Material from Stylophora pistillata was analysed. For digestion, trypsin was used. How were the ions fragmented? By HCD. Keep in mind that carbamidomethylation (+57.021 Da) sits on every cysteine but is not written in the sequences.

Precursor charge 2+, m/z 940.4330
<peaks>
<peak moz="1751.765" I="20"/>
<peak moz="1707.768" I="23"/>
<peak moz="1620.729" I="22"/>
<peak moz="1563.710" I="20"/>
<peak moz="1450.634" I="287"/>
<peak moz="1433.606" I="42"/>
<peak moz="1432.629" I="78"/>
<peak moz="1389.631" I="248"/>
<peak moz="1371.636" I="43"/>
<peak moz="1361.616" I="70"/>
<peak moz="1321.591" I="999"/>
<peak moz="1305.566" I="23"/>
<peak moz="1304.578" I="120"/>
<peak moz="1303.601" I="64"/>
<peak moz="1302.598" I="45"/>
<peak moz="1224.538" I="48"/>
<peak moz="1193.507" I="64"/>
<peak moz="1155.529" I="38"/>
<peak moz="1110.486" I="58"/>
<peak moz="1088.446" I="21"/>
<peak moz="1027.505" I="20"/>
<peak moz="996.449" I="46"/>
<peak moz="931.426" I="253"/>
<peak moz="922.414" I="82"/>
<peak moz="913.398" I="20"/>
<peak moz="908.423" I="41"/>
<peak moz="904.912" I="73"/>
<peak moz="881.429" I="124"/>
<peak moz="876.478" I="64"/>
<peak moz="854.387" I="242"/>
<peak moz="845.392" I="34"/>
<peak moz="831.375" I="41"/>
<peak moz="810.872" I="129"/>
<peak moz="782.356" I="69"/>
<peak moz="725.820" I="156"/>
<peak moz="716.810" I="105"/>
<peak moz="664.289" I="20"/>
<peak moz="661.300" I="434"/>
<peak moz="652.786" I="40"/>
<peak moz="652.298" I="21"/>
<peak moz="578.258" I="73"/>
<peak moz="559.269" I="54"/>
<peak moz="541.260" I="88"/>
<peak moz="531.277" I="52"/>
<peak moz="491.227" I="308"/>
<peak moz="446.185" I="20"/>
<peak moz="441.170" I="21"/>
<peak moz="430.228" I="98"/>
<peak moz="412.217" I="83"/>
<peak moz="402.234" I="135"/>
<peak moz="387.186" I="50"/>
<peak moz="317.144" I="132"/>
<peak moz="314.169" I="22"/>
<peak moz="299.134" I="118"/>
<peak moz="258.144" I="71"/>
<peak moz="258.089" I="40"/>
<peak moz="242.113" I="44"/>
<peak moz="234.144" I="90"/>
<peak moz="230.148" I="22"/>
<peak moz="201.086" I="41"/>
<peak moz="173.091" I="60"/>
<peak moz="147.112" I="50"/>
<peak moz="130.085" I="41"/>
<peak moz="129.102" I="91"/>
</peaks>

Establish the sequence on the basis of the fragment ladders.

The neutral mass calculated from the precursor m/z 940.4330 and charge 2+ is 1878.851 Da.

The y series is read from the C-terminus and starts from water plus a proton (19.018):
y1 147.112: +128.094 = K
y2 234.144: +87.032 = S
y4 491.227: +257.083 = possibly C(+57.02) + P, or E + Q
y5 578.258: +87.031 = S
y7 881.429: +303.171 = possibly F + R
y8 996.449: +115.020 = D
y9 1110.486: +114.037 = N
y10 1224.538: +114.052 = N
y11 1321.591: +97.053 = P
y12 1450.634: +129.043 = E
y13 1563.710: +113.076 = L/I
y14 1620.729: +57.019 = G
y15 1707.768: +87.039 = S
Last y ion to whole peptide (MH+): 172.09 = possibly A + T

Reading from the N-terminal end, the b series starts at a proton (1.007):
b2 173.091: +172.084 = possibly A + T
b4 317.144: +144.053 = possibly G + S
b5 430.228: +113.084 = L/I
b6 559.269: +129.041 = E
b ion 1155.529: +596.260 = a stretch that the mass alone does not identify
b ion 1302.598: +147.069 = F
b ion 1389.631: +87.033 = S

Across the two ladders, b 1155.529 to the complement of y 881.429: 156.09 = R

Reading, N- to C-terminus: {172.084}SGLEPNNDRFS{257.083}SK (unresolved stretches are given as masses). Read L as L or I.

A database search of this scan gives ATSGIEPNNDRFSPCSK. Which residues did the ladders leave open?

172.084: AT, 172.085 by calculation
257.083: PC(+57.02), 257.083 by calculation
Its calculated mass is 1878.853 Da, and the precursor gives 1878.851.

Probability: 99%
Fragment matches: {"y11": 1321.591, "y11²⁺": 661.300, "y4": 491.227, "y12": 1450.634, "precursor-H2O²⁺": 931.426, "b13": 1389.631, "y15²⁺": 854.387, "y12²⁺": 725.820, "a5": 402.234, "b4": 317.144, "y14²⁺": 810.872, "y7": 881.429, "b4-H2O": 299.134, "y12-H2O²⁺": 716.810, "b5": 430.228, "y1-H2O": 129.102, "y2": 234.144, "b6-H2O": 541.260, "b5-H2O": 412.217, "y12-H2O": 1432.629, "y5": 578.258, "y16²⁺": 904.912, "internal-SGI": 258.144, "y13²⁺": 782.356, "b12 iso1": 1303.601, "b2": 173.091, "y9": 1110.486, "b6": 559.269, "a6": 531.277, "y1": 147.112, "internal-SGIE": 387.186, "y10": 1224.538, "y8": 996.449, "b12": 1302.598, "b3-H2O": 242.113, "y12-NH3": 1433.606, "y1-NH3": 130.085, "y11-NH3²⁺": 652.786, "internal-PC": 258.089, "b11": 1155.529, "y15": 1707.768, "y14": 1620.729, "internal-PNND": 441.170, "y11-H2O²⁺": 652.298, "y13": 1563.710}